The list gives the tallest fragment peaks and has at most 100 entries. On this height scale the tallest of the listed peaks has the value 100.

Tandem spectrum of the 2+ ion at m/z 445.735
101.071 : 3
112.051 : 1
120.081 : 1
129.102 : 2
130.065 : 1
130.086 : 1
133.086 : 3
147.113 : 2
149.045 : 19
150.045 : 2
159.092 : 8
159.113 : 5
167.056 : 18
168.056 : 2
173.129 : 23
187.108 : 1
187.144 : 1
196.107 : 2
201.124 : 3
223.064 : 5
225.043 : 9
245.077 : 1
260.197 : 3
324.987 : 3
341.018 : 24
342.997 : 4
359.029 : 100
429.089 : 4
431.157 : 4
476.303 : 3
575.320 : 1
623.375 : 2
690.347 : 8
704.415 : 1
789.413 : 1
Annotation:
  147.113 y1 +K
  260.197 y2 +I
  575.320 y4 +EW
  690.347 y5 +D
  789.413 y6 +V
  201.124 b2 +TV
  129.102 y1-H2O
  130.086 y1-NH3
  173.129 a2
  159.092 imm. W
Peptide: TVDEWIK (prob. 99%)
PTMs: none
Elemental formula: C41H63N9O13
Calculated mass: 889.4545 Da
Share of listed intensity explained: 19%
Bonds covered: 5 of 6
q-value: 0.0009
Source protein: Protein TALPID3 (KIAA0586, Q9BVV6)
Neutral mass: 889.455 Da
Order not fixed by the main ion series: E4-W5

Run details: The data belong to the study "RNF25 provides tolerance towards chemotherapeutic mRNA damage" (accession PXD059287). The material is from Homo sapiens. SILAC HAP1 lysates (RIPA, 500 mM NaCl, sonication) pooled 1:1:1, acetone precipitated, trypsin digested; diGly antibody or TiO2 enrichment, SCX fractionation, StageTips; nanoLC C18 55 cm, DDA top15 HCD on Orbitrap. The sample: strain: HAP1; material: cells; dose: 5 µM; time: 4 hours; extract: diGly (ubiquitin remnant) peptide enrichment. The proteins had been digested by trypsin. The peptide ions were fragmented by HCD; the mass spectrometer was Q Exactive Plus.